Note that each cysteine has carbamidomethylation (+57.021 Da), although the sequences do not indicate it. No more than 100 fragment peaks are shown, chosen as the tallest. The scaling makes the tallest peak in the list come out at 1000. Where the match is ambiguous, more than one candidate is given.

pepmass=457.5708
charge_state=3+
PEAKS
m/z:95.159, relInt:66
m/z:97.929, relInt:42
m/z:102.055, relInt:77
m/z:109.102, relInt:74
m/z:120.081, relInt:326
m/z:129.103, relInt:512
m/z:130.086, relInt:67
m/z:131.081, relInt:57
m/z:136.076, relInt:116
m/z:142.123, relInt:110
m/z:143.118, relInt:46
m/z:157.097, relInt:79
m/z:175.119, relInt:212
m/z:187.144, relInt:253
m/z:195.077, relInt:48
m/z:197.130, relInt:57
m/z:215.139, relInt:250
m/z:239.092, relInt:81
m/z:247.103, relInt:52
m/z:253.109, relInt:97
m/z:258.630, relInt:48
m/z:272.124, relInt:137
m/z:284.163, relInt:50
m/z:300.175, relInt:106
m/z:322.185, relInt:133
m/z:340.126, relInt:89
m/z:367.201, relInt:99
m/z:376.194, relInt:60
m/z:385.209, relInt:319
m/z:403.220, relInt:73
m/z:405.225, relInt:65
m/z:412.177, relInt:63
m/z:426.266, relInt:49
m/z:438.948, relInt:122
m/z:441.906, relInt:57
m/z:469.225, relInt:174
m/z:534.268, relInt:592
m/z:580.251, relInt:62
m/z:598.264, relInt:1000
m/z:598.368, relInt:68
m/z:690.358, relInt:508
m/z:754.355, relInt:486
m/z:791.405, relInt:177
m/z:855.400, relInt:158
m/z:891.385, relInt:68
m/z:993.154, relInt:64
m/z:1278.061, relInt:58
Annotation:
| m/z | ion |
|---|---|
| 175.12 | y1 |
| 322.19 | y2 |
| 469.23 | y3 |
| 598.26 | y4 |
| 754.36 | y6 |
| 855.40 | y7 |
| 215.14 | b2 |
| 403.22 | b4 |
| 405.23 | y3-CH4SO |
| 534.27 | y4-CH4SO |
| 580.25 | y4-H2O |
| 690.36 | y6-CH4SO |
| 791.41 | y7-CH4SO |
| 197.13 | b2-H2O |
| 284.16 | b3-H2O |
| 385.21 | b4-H2O |
| 187.14 | a2 |
| 129.10 | int. GV-CO |
| 157.10 | int. GV |
| 102.06 | imm E |
| 120.08 | imm F |
Top candidate: LTSTITGVEM[Oxidation]FR (prob. 0.99)
Molecular formula: C59H99N15O20S | Calculated mass: 1369.6912 Da | Intensity explained: 74% | Backbone bonds with an ion: 8 of 11 | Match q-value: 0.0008 | Protein match: Elongation factor Tu (tuf, A5FIJ9) | Species: Flavobacterium johnsoniae | Neutral mass: 1369.691 Da | Order not fixed by the main ion series: L1-T2, S3-T4, G7-V8

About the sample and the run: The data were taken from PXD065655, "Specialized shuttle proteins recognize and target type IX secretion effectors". Source species: Flavobacterium johnsoniae. The sample: strain: CJ1827 (streptomycin-resistant derivative of ATCC 17061); material: cell lysate; medium: Casitone Yeast Extract (CYE); extract: anti-GFP co-immunoprecipitation after DSSO cross-linking. Proteolytic enzyme: trypsin. Acquisition was done on Q Exactive Plus. Fragment m/z values are singly charged equivalents where a charge could be assigned, and as recorded otherwise.